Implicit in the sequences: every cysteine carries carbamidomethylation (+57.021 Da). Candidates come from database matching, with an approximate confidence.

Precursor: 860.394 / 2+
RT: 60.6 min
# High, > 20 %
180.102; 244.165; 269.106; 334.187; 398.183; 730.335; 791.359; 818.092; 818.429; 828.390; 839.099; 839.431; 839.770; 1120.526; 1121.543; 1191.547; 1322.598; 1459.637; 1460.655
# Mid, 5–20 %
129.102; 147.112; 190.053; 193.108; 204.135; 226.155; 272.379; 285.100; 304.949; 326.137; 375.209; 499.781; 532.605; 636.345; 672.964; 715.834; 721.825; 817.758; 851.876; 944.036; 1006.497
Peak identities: 147.112 (y1), 244.165 (y2), 375.209 (y3), 791.359 (y7), 1120.526 (y10), 1191.547 (y11), 1322.598 (y12), 1459.637 (y13), 730.335 (y13^2), 398.183 (b3), 129.102 (y1-H2O), 226.155 (y2-H2O), 721.825 (y13-NH3^2), 334.187 (b3-CH4SO), 828.390 (precursor-CH4SO^2), 851.876 (precursor-NH3^2), 269.106 (HM internal), 285.100 (M(+15.99)H internal)
Proposed peptide: LM(+15.99)HMADTIEEGTMPK
Estimated confidence: near certain
Molecular formula: C71H118N18O25S3 | Monoisotopic mass: 1718.7678 Da | Explained intensity: 54% | Backbone bonds with an ion: 8 of 14 | Protein's organism: Mus musculus

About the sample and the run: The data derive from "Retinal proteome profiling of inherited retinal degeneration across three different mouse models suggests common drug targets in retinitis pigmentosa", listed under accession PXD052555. Sample from Mus musculus. Experimental condition: material: retina; genotype: wild type; health: healthy; time: postnatal day 38; setting: dark rearing to postnatal day 28, then cyclic light rearing for 9 days; sex: female. Proteolytic enzyme: trypsin. How were the spectra acquired? On Q Exactive, using HCD.